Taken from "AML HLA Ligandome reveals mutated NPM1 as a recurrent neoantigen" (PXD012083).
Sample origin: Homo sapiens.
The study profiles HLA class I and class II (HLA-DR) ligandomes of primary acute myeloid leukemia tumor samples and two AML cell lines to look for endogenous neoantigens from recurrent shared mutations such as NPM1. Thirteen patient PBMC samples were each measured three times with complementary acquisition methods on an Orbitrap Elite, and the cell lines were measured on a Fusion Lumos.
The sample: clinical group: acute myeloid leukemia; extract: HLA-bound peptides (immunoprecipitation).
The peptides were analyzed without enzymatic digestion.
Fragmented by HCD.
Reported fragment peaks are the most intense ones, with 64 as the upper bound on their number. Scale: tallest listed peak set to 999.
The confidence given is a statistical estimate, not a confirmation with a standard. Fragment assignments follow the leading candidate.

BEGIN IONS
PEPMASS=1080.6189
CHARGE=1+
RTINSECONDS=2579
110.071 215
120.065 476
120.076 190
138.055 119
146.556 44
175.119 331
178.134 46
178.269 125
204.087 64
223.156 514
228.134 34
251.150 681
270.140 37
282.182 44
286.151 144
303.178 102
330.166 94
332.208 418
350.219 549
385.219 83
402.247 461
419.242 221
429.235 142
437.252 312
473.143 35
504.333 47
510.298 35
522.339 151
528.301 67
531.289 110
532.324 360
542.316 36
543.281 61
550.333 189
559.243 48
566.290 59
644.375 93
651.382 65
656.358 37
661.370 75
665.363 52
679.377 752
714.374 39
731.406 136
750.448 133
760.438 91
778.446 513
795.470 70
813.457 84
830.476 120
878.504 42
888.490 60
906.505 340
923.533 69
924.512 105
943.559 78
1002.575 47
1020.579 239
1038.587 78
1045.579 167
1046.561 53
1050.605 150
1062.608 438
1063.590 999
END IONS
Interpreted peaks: [(110.071, "H immonium"), (175.119, "y1"), (223.156, "a2"), (228.134, "internal VQ"), (251.150, "b2"), (303.178, "y2"), (330.166, "internal SIE"), (350.219, "b3"), (402.247, "y3"), (419.242, "b4-H2O"), (429.235, "internal VSIE"), (437.252, "b4"), (522.339, "a5"), (531.289, "y4"), (532.324, "b5-H2O"), (550.333, "b5"), (644.375, "y5"), (651.382, "a6"), (661.370, "b6-H2O"), (679.377, "b6"), (714.374, "y6-NH3"), (731.406, "y6"), (750.448, "a7"), (760.438, "b7-H2O"), (778.446, "b7"), (830.476, "y7"), (878.504, "a8"), (888.490, "b8-H2O"), (906.505, "b8"), (943.559, "y8"), (1062.608, "precursor-H2O"), (1063.590, "precursor-NH3")]
Putative peptide: HIVSIEVQR (confidence 0.99)
Modified residues: none | Calculated mass: 1079.6087 Da | Precursor mass error: +2.7 ppm | Explained intensity: 72% | Protein match: N-alpha-acetyltransferase 38, NatC auxiliary subunit (NAA38, Q9BRA0) | Protein positions: 108-116 | Species: Homo sapiens